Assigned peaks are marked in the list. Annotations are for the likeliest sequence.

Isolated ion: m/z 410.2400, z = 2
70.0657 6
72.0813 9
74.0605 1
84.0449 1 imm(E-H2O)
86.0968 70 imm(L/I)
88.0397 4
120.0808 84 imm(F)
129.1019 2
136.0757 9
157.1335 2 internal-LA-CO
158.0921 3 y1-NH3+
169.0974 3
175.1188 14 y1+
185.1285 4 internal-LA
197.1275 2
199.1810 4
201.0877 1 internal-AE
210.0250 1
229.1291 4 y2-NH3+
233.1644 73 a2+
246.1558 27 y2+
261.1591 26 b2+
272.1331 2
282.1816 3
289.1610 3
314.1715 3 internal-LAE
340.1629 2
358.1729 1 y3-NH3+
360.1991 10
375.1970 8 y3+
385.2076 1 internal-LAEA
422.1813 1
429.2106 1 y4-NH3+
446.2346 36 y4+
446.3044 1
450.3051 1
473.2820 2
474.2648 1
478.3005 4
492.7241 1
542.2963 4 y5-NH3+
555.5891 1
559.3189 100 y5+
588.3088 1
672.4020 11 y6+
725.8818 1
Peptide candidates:
  FLLAEAR [99%]
PTMs: none
Calculated monoisotopic mass: 818.4650 Da
Precursor mass error: +0.5 ppm
Bonds covered: 6 of 6
Protein match: Isoleucine--tRNA ligase (ileS, A0A9R0NVN2)
Protein positions: 273-279
Species: Amycolatopsis mediterranei

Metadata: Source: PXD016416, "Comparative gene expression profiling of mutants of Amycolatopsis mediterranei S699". Origin (species): Amycolatopsis mediterranei S699. Sample details: material: cells. Protease: trypsin. Mass spectrometer used: Q Exactive.